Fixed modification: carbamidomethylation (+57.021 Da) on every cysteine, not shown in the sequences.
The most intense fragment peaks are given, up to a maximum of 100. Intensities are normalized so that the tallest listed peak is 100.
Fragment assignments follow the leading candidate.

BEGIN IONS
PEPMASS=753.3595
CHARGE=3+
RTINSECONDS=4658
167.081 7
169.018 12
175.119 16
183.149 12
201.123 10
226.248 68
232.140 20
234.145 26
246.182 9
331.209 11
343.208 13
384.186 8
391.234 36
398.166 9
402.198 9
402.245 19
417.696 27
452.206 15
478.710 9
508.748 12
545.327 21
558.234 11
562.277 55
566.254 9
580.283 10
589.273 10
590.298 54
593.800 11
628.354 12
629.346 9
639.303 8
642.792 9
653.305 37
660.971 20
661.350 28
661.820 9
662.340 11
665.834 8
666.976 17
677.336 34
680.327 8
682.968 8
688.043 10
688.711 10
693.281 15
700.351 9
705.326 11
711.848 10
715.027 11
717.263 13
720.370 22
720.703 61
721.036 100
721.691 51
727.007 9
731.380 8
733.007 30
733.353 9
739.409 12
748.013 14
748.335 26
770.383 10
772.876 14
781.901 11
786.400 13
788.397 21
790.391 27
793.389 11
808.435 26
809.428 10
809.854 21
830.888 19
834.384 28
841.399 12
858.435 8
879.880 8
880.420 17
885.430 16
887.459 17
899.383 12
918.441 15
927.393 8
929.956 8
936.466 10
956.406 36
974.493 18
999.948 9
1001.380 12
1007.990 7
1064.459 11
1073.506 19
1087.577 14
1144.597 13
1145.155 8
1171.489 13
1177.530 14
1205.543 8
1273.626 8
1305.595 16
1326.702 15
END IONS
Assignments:
234.145,y2 +SK
590.298,y5 +PCV
834.384,y7 +PM[+15.9949]
417.696,y7++
1001.380,y8 +S[+79.9663]
1171.489,y10 +GL
642.792,y11++ +L
391.234,b3 +KYV
788.397,b7
887.459,b8 +V
974.493,b9 +S
1087.577,b10 +L
1144.597,b11 +G
629.346,b12++ +L
452.206,y8-H3PO4++
508.748,y9-H3PO4++
1073.506,y10-H3PO4
593.800,y11-H3PO4++
1273.626,y12-H3PO4
885.430,y17-H3PO4++
770.383,b7-H2O
1326.702,b13-H3PO4
720.703,precursor-H3PO4+++
398.166,PDGQ internal
721.036,precursor-H3PO4+++ 13C
Suggested sequence: KYVPDGQVSLGLS[+79.9663]PM[+15.9949]PCVSK
Confidence: confident
Calculated mass: 2257.0524 Da
Precursor error: +1.9 ppm
Explained intensity: 33%
Bonds covered: 10 of 19
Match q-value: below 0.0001

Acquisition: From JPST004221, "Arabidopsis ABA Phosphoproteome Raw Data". Sampled organism(s): Arabidopsis thaliana. The sample: strain: Col-0; genotype: wild type; material: shoot; treatment: abscisic acid (ABA); dose: 50 µM; time: 90 min; extract: phosphopeptide enrichment (HAMMOC). The peptides result from digestion with trypsin. MS2 spectra: HCD, acquired on Q Exactive.